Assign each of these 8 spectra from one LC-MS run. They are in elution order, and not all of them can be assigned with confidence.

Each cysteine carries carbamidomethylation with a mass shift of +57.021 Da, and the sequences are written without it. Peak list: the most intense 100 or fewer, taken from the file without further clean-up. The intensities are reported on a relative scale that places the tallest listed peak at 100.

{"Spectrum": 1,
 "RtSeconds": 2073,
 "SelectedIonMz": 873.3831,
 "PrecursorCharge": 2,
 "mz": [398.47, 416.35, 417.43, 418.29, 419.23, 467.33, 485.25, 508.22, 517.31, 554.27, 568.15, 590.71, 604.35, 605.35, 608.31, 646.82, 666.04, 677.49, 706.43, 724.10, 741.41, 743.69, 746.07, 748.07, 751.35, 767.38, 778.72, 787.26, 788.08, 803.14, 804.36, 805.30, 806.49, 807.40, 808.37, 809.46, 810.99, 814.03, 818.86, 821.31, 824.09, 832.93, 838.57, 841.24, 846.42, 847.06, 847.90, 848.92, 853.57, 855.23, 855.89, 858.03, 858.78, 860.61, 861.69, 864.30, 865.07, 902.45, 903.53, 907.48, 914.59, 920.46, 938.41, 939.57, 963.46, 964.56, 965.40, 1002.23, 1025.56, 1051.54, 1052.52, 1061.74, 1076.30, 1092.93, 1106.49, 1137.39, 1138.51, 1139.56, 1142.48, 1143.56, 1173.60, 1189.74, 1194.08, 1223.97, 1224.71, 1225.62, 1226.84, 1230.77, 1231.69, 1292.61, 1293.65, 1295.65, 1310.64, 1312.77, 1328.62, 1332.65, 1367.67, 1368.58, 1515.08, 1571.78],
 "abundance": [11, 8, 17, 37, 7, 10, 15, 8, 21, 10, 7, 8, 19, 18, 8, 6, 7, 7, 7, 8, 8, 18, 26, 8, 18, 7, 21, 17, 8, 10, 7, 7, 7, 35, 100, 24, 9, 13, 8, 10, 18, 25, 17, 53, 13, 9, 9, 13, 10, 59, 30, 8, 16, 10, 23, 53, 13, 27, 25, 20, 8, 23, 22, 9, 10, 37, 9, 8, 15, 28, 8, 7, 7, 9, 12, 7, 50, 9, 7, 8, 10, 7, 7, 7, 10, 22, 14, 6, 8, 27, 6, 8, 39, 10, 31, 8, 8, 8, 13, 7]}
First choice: ATSSSSSSSGVGM[Oxidation]SVGQ[Deamidated]GR
Chance of being right: 95%
Theoretical neutral mass: 1744.7534 Da; Matched intensity: 41%; Bond coverage: 12 of 18
Identified fragments:
* 416.35 = b5-18
* 418.29 = y4
* 419.23 = y4 M+1
* 517.31 = y5
* 604.35 = y6
* 608.31 = b7
* 751.35 = y7
* 808.37 = y8
* 809.46 = y8 M+1
* 821.31 = b10-18
* 864.30 = precursor-18^2
* 907.48 = y9
* 920.46 = b11-18
* 938.41 = b11
* 939.57 = b11 M+1
* 964.56 = y10
* 965.40 = y10 M+1
* 1051.54 = y11
* 1052.52 = y11 M+1
* 1138.51 = y12
* 1139.56 = y12 M+1
* 1142.48 = b13
* 1225.62 = y13
* 1295.65 = y14-17
* 1310.64 = b15-18
* 1312.77 = y14
* 1328.62 = b15
* 1367.67 = b16-18
* 1571.78 = b18

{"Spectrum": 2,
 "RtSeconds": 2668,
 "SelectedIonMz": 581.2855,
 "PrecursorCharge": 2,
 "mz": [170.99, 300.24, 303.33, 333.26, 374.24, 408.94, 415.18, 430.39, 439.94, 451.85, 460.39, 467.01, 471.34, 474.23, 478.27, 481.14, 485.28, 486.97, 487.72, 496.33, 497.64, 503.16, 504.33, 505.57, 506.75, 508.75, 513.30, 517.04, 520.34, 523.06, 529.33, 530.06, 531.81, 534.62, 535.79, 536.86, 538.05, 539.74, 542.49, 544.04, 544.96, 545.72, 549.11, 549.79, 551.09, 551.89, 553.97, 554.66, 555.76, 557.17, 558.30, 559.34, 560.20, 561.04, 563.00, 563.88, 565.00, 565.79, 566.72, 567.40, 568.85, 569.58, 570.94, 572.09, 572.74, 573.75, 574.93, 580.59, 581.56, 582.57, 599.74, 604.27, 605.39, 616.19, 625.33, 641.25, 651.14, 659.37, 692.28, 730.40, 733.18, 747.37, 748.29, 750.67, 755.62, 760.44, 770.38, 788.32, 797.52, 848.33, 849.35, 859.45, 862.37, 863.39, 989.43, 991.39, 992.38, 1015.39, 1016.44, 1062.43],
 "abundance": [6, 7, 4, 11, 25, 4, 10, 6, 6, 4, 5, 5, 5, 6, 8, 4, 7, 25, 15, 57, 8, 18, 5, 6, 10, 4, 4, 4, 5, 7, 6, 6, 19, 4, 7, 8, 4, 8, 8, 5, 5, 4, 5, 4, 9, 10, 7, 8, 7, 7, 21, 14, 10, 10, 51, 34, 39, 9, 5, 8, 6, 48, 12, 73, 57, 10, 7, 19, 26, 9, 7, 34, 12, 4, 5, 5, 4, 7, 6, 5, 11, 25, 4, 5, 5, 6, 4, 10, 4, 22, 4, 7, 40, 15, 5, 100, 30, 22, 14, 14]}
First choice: VAEDE[Methyl]TEAGVK
Chance of being right: 90%
Theoretical neutral mass: 1160.5561 Da; Matched intensity: 44%; Bond coverage: 9 of 10
Identified fragments:
* 170.99 = b2
* 300.24 = b3
* 374.24 = y4
* 415.18 = b4
* 485.28 = y5-18
* 496.33 = y9^2
* 503.16 = y5
* 504.33 = y5 M+1
* 531.81 = y10^2
* 558.30 = b5
* 572.09 = precursor-18^2
* 604.27 = y6
* 605.39 = y6 M+1
* 641.25 = b6-18
* 659.37 = b6
* 730.40 = y7-17
* 747.37 = y7
* 748.29 = y7 M+1
* 788.32 = b7
* 859.45 = b8
* 862.37 = y8
* 863.39 = y8 M+1
* 991.39 = y9
* 992.38 = y9 M+1
* 1015.39 = b10
* 1016.44 = b10 M+1
* 1062.43 = y10

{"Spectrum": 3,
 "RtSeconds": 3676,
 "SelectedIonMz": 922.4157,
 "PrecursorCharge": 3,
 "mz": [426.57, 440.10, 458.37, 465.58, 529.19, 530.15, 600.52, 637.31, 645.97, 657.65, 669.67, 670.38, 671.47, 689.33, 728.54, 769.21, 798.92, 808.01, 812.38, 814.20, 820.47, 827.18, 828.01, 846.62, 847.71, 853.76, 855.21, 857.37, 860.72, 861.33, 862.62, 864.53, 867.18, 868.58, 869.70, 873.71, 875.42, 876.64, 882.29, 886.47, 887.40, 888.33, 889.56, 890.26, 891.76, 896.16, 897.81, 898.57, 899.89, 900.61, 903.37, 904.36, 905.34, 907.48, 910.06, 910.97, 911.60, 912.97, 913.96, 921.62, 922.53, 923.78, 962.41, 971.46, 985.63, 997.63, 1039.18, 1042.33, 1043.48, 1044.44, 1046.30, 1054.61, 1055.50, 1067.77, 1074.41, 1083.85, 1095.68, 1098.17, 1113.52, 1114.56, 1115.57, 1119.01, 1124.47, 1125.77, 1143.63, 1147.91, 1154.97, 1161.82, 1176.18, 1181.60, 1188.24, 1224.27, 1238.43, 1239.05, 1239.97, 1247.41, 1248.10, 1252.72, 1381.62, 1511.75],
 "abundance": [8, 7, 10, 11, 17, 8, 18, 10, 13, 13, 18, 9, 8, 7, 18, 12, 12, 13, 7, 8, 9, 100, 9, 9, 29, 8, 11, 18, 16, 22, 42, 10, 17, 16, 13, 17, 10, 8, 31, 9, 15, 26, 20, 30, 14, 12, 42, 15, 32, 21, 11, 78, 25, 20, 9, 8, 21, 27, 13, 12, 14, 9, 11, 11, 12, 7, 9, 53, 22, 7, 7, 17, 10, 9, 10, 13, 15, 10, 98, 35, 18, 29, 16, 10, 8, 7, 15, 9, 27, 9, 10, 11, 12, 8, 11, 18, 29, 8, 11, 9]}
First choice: DEAAAAAGGEGAAAPGEQAGGAGAEGAAGGE[Methyl]PR
Chance of being right: 35%
Other possibilities: anything else 65%
Identified fragments:
* 440.10 = b5-18
* 529.19 = y5 or b6
* 728.54 = y8
* 827.18 = y19^2 or b20^2
* 857.37 = y9
* 862.62 = y20^2
* 882.29 = b11-18 or b22-18^2
* 897.81 = y21^2
* 971.46 = b12
* 985.63 = y11
* 1042.33 = b13
* 1043.48 = b13 M+1
* 1083.85 = y26^2 or b27^2
* 1113.52 = y13
* 1114.56 = y13 M+1
* 1119.01 = y27^2 or b28^2
* 1147.91 = b29^2
* 1176.18 = b30^2

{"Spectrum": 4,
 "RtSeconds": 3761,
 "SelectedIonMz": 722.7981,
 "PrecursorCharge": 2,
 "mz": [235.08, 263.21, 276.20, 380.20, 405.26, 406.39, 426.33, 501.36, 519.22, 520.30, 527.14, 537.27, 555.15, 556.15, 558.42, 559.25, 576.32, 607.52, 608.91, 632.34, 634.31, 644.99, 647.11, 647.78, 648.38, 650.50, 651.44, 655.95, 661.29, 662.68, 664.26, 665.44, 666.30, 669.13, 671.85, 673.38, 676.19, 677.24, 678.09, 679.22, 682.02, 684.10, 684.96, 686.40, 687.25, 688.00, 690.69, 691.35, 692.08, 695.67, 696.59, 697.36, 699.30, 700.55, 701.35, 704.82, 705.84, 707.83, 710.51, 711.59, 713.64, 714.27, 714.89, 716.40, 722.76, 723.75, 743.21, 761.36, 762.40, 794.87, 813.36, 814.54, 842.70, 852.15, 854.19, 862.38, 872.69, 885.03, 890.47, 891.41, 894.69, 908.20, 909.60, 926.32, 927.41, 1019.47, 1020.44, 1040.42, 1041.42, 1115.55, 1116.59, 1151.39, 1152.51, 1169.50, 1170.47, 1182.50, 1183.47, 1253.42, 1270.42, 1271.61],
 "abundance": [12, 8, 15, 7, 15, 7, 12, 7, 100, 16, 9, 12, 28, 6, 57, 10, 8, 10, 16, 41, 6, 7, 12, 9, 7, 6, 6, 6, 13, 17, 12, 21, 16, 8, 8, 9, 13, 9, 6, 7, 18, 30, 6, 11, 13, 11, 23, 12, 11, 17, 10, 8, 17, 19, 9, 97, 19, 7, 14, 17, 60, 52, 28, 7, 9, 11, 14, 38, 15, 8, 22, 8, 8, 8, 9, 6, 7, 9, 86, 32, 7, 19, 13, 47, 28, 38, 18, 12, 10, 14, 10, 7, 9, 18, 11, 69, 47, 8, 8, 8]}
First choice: N[Deamidated]M[Oxidation]YEEEINETR
Chance of being right: 99%
Theoretical neutral mass: 1443.5824 Da; Matched intensity: 47%; Bond coverage: 10 of 10
Identified fragments:
* 235.08 = a2
* 276.20 = y2
* 405.26 = y3
* 519.22 = y4
* 520.30 = y4 M+1
* 527.14 = a4
* 555.15 = b4
* 556.15 = b4 M+1
* 632.34 = y5
* 665.44 = y10^2
* 713.64 = precursor-18^2
* 761.36 = y6
* 762.40 = y6 M+1
* 813.36 = b6
* 814.54 = b6 M+1
* 890.47 = y7
* 891.41 = y7 M+1
* 926.32 = b7
* 927.41 = b7 M+1
* 1019.47 = y8
* 1020.44 = y8 M+1
* 1040.42 = b8
* 1041.42 = b8 M+1
* 1151.39 = b9-18
* 1169.50 = b9
* 1170.47 = b9 M+1
* 1182.50 = y9
* 1183.47 = y9 M+1
* 1253.42 = b10-17
* 1270.42 = b10
* 1271.61 = b10 M+1

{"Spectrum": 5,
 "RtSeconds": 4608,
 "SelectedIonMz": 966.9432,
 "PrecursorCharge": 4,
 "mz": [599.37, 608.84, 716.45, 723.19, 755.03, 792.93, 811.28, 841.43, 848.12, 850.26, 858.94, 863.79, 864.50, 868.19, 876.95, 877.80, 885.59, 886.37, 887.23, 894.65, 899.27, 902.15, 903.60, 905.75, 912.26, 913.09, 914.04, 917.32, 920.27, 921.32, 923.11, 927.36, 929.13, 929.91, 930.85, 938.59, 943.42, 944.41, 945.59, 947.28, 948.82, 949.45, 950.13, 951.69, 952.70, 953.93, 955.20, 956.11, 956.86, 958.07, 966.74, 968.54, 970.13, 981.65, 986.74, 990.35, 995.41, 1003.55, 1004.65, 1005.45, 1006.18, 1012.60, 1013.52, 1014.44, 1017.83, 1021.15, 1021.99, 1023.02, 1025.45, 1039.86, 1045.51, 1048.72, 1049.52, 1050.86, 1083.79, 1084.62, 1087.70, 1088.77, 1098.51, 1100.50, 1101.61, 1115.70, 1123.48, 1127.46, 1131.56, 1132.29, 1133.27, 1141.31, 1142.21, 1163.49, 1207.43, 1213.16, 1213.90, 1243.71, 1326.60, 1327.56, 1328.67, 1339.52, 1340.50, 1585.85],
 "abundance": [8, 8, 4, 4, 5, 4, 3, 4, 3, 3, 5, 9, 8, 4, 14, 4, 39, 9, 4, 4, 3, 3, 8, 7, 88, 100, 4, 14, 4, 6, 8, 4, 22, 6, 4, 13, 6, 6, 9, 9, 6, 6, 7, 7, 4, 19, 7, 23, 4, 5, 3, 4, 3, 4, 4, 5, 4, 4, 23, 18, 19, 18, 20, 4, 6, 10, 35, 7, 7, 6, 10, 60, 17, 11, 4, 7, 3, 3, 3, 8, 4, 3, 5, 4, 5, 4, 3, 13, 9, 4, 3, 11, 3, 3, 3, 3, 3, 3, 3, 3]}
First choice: DLDENEVERPEEENASANPPSGIEEEAAEN[Deamidated]GVAKPK
Chance of being right: 80%
Other possibilities: anything else 20%
Identified fragments:
* 863.79 = y17^2
* 885.59 = b15^2
* 903.60 = y18-18^2
* 912.26 = y18^2
* 929.13 = b16^2
* 944.41 = b8
* 1012.60 = b18-18^2
* 1048.72 = y21^2
* 1050.86 = y30^3
* 1100.50 = b9
* 1101.61 = b9 M+1
* 1141.31 = y23^2
* 1213.16 = y34^3
* 1243.71 = y12
* 1326.60 = b11
* 1327.56 = b11 M+1

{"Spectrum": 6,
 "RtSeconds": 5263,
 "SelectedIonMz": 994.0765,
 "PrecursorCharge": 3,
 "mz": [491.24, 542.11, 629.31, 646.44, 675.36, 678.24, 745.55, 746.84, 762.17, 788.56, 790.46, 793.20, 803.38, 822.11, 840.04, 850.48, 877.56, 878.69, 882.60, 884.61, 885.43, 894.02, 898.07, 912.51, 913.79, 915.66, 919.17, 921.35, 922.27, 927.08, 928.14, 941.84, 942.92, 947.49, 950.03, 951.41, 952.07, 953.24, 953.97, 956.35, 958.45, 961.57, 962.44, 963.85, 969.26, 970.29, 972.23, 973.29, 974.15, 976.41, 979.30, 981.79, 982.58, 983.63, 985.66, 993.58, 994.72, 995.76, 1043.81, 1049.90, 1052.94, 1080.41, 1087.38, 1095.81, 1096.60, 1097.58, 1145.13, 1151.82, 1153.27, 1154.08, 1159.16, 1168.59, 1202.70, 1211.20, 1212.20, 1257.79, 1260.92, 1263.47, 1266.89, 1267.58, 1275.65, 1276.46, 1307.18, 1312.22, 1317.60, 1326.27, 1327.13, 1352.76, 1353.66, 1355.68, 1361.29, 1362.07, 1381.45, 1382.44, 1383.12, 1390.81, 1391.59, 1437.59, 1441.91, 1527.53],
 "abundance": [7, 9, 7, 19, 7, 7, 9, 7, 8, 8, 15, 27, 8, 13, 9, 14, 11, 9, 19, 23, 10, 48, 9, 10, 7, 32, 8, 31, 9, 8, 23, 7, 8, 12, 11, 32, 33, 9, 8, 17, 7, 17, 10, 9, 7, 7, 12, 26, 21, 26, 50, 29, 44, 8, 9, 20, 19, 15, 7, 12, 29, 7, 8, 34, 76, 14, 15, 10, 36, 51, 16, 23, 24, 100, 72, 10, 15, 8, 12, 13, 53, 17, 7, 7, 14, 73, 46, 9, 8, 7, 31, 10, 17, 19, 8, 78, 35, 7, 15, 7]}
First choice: VTETEDDSDSDSDDDE[Methyl]DDVHVTIGDIK
Chance of being right: 30%
Other possibilities: VTETEDDSDSDSDDDED[Methyl]DVHVTIGDIK 30%; VTETEDDSDSDSDD[Methyl]DEDDVHVTIGDIK 10%; VTETEDDSDSDSDDD[Methyl]EDDVHVTIGDIK 10%; anything else 20%
Too few site-determining ions to place the modification firmly.
Identified fragments for the leading candidate:
* 491.24 = y9^2
* 629.31 = y6-17
* 646.44 = y6
* 675.36 = b6
* 745.55 = y7
* 790.46 = b7
* 793.20 = y14^2
* 850.48 = y15^2
* 882.60 = y8
* 894.02 = y16^2
* 951.41 = y17^2
* 1049.90 = b19^2
* 1052.94 = y19^2
* 1095.81 = y20^2
* 1096.60 = y10
* 1097.58 = y10 M+1
* 1153.27 = y21^2
* 1159.16 = b21-18^2
* 1211.20 = y22^2
* 1263.47 = b12-18
* 1275.65 = y23^2
* 1326.27 = y24^2
* 1361.29 = b25^2
* 1390.81 = y25^2

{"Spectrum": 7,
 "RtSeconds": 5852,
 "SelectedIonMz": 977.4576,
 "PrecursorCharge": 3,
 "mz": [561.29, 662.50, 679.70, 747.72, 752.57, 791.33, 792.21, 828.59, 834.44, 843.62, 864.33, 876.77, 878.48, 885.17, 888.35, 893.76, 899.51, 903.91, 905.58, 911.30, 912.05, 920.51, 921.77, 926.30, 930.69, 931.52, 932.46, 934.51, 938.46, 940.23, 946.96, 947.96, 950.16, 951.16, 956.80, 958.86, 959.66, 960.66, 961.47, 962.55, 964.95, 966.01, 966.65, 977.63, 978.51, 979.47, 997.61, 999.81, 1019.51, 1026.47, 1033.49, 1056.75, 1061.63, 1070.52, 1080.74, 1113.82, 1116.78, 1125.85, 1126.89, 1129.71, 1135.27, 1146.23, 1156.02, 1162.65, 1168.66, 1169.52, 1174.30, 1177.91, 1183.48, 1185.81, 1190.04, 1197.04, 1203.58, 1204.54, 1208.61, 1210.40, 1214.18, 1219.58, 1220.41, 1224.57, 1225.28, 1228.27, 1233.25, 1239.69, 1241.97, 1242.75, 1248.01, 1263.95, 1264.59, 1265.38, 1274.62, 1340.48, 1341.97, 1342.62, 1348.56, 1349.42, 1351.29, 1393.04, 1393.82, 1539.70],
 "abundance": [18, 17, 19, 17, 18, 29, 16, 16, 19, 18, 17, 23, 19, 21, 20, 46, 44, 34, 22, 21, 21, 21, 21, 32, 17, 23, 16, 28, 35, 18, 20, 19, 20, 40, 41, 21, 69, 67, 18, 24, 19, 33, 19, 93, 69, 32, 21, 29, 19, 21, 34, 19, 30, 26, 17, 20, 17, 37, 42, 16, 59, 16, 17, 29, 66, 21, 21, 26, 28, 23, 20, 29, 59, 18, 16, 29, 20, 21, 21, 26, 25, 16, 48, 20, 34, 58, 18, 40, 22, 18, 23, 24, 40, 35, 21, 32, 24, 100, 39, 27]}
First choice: SFPAYYTSHVQEEQTE[Methyl]VEETIEATK
Chance of being right: 60%
Other possibilities: SFPAYYTSHVQEEQTEVE[Methyl]ETIEATK 25%; anything else 15%
Too few site-determining ions to place the modification firmly.
Identified fragments for the leading candidate:
* 561.29 = y5
* 662.50 = y6
* 791.33 = y7
* 792.21 = y7 M+1
* 834.44 = b14^2
* 885.17 = b15^2
* 899.51 = y23^3 or b8-18
* 920.51 = y8
* 956.80 = b16^2
* 1019.51 = y9
* 1070.52 = b18^2
* 1135.27 = b19^2
* 1162.65 = y10
* 1185.81 = b20^2
* 1241.97 = b21^2
* 1264.59 = y21^2 or b11-17
* 1341.97 = b23^2
* 1348.56 = y23^2
* 1393.04 = b24^2
* 1539.70 = b13

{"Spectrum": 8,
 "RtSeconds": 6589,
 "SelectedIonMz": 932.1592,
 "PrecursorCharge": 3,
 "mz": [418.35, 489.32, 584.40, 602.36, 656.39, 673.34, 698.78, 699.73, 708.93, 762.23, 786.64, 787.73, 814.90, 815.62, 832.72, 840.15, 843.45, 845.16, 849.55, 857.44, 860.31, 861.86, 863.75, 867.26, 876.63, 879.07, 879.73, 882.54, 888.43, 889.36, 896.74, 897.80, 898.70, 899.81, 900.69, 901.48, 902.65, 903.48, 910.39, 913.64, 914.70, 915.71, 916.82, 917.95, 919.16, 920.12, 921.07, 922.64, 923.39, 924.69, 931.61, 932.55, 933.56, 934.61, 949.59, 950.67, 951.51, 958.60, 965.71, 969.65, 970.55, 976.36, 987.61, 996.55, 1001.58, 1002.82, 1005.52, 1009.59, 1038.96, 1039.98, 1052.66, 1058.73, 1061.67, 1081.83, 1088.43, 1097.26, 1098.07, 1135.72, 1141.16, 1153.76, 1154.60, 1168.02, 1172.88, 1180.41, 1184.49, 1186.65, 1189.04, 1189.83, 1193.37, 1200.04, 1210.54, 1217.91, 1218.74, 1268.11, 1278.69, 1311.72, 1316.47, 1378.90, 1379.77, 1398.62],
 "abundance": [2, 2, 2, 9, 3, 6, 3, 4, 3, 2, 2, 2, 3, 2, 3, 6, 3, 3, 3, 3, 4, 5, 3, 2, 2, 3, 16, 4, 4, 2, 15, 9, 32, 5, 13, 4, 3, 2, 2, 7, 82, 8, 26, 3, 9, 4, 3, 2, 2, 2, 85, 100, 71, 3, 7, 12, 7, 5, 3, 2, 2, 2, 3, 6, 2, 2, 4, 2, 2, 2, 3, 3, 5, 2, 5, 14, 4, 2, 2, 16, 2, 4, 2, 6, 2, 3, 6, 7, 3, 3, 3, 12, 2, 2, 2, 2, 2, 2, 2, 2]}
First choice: not identified

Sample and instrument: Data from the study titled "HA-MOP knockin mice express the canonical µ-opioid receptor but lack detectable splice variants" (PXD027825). Biological source: Mus musculus. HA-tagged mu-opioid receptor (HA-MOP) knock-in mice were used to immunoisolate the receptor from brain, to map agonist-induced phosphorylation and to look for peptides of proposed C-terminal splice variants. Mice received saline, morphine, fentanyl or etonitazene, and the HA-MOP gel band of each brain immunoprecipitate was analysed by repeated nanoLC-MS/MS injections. Sample conditions: material: brain HA immunoprecipitate, HA-MOP gel band; genotype: HA-MOP knock-in (HA-tagged Oprm1); treatment: morphine; dose: 30 mg/kg i.p; time: 30 min; extract: anti-HA immunoprecipitation, in-gel tryptic digest. The protease here was trypsin. Recorded with CID fragmentation (instrument: LTQ Orbitrap Velos). MS2 resolution: low (0.5 m/z tolerance).